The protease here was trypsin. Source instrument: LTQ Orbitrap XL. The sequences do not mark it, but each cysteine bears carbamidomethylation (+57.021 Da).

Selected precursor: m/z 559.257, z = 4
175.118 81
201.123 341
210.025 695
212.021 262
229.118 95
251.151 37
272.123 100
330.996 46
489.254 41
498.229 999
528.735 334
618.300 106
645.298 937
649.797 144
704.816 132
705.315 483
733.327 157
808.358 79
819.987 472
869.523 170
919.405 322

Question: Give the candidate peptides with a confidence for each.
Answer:
* RPEDFYQIEHWDEWQR (99%)

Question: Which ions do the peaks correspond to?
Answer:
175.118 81 y1
201.123 341 none
210.025 695 none
212.021 262 none
229.118 95 none
251.151 37 none
272.123 100 none
330.996 46 none
489.254 41 y3
498.229 999 b4
528.735 334 y7²⁺
618.300 106 y4
645.298 937 b5
649.797 144 y9²⁺
704.816 132 y10-H2O²⁺
705.315 483 y10-NH3²⁺
733.327 157 y5
808.358 79 b6
819.987 472 none
869.523 170 none
919.405 322 y6

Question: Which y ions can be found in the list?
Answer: y1, y3, y4, y5, y6, y7 and y9.

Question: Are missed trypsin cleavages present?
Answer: No.

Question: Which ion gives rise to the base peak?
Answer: Assignment for m/z 498.229: b4, i.e. the first 4 residues (RPED), charge 1+.

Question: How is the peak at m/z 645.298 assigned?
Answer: The peak at m/z 645.298 is assigned to b5, which represents the first 5 residues (RPEDF), charge 1+.